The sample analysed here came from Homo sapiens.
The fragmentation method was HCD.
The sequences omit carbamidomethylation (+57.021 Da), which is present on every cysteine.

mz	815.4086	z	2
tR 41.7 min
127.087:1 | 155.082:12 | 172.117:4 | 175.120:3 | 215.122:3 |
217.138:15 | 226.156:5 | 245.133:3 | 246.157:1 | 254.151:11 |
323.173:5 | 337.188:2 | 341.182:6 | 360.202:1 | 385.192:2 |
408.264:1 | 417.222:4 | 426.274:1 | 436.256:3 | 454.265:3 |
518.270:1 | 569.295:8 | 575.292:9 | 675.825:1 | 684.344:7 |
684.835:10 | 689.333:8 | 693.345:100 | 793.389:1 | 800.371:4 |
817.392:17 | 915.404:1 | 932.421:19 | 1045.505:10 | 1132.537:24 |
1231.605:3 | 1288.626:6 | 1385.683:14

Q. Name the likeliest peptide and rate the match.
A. MIPGVSLDQNGTGNAR
Posterior probability: 99%

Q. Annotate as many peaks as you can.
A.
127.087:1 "internal PG-28" | 155.082:12 "internal PG" | 172.117:4 "none" | 175.120:3 "y(1)" | 215.122:3 "none" |
217.138:15 "a(2)" | 226.156:5 "none" | 245.133:3 "b(2)" | 246.157:1 "y(2)" | 254.151:11 "internal PGV" |
323.173:5 "none" | 337.188:2 "none" | 341.182:6 "internal PGVS" | 360.202:1 "y(3)" | 385.192:2 "none" |
408.264:1 "none" | 417.222:4 "y(4)" | 426.274:1 "none" | 436.256:3 "none" | 454.265:3 "internal PGVSL" |
518.270:1 "y(5)" | 569.295:8 "internal PGVSLD" | 575.292:9 "y(6)" | 675.825:1 "none" | 684.344:7 "y(14)-18^2+" |
684.835:10 "y(14)-17^2+" | 689.333:8 "y(7)" | 693.345:100 "y(14)^2+" | 793.389:1 "none" | 800.371:4 "y(8)-17" |
817.392:17 "y(8)" | 915.404:1 "none" | 932.421:19 "y(9)" | 1045.505:10 "y(10)" | 1132.537:24 "y(11)" |
1231.605:3 "y(12)" | 1288.626:6 "y(13)" | 1385.683:14 "y(14)"

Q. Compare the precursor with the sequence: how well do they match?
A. The error is +5.3 ppm, given a calculated m/z of 815.4043.